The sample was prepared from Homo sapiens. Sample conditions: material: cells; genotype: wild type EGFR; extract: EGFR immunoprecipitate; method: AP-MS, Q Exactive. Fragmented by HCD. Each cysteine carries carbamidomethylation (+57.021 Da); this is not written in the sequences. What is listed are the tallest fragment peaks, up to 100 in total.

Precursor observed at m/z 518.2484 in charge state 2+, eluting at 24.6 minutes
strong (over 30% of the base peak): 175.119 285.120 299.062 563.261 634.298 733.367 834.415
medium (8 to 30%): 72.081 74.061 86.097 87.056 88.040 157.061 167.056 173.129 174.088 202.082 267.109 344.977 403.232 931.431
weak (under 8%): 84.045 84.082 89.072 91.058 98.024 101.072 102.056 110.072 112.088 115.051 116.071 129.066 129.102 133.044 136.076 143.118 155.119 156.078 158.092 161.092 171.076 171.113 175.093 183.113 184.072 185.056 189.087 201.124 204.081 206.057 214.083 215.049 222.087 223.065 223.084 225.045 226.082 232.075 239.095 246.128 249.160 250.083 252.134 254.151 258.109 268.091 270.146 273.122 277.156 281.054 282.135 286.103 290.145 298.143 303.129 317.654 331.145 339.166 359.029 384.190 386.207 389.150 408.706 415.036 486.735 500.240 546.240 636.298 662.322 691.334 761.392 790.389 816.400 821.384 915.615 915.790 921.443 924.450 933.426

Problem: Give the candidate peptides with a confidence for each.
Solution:
* NSTVACIDR (prob. 0.99)

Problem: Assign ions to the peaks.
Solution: 72.08 (immonium V); 74.06 (immonium T); 86.10 (immonium L/I); 87.06 (a1); 88.04 (immonium D); 112.09 (immonium R-NH3); 133.04 (immonium C(cam)); 143.12 (int(VA-CO)); 158.09 (y1-NH3); 161.09 (int(ST-CO)); 171.08 (int(ST-H2O)); 171.11 (int(VA)); 173.13 (int(TV-CO)); 174.09 (a2); 175.09 (a2 isotope); 175.12 (y1); 183.11 (int(TV-H2O)); 184.07 (b2-H2O); 185.06 (b2-NH3); 189.09 (int(ST)); 201.12 (int(TV)); 202.08 (b2); 204.08 (int(AC-CO)); 232.08 (int(AC)); 273.12 (y2-NH3); 282.14 (y4 2+); 285.12 (b3-H2O); 286.10 (b3-NH3); 290.15 (y2); 303.13 (b3); 317.65 (y5 2+); 331.15 (int(VAC)); 384.19 (b4-H2O); 386.21 (y3-NH3); 389.15 (int(CID)); 403.23 (y3); 408.71 (y7-H2O 2+); 546.24 (y4-NH3); 563.26 (y4); 634.30 (y5); 733.37 (y6); 816.40 (y7-H2O); 834.42 (y7); 921.44 (y8)

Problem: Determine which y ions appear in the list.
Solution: y1, y2, y3, y4, y5, y6, y7 and y8.

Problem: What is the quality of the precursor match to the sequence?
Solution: The calculated m/z comes out at 518.2480, for an error of +0.7 ppm.